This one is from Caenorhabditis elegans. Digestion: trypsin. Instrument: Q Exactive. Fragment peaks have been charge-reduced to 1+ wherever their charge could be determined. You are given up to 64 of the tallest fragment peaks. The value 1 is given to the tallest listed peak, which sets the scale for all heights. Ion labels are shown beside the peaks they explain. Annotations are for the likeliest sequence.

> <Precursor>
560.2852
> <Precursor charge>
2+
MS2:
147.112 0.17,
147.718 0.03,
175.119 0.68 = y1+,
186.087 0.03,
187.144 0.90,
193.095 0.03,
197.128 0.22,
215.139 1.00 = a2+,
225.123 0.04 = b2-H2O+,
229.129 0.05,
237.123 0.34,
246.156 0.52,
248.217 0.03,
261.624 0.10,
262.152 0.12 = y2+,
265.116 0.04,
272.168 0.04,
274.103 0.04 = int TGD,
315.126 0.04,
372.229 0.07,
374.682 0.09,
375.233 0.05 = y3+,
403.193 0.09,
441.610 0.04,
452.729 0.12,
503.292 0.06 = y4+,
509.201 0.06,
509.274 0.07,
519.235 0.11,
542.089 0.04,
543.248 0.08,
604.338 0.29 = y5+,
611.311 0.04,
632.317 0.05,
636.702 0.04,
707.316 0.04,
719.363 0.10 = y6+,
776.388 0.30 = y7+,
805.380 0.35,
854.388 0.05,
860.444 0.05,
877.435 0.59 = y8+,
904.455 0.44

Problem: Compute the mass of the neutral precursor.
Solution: Multiplying (m/z − 1.00728) by 2 gives a neutral mass of 1118.556 Da.

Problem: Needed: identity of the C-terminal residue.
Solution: R, that is, arginine.

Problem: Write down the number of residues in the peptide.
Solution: 10 residues long.

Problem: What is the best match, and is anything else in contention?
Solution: ELTGDTQLSR
Confidence: confident, 99%

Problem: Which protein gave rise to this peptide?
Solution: Activating signal cointegrator 1 complex subunit 3 (CELE_Y54E2A.4, Q9XWI1), residues 399 to 408.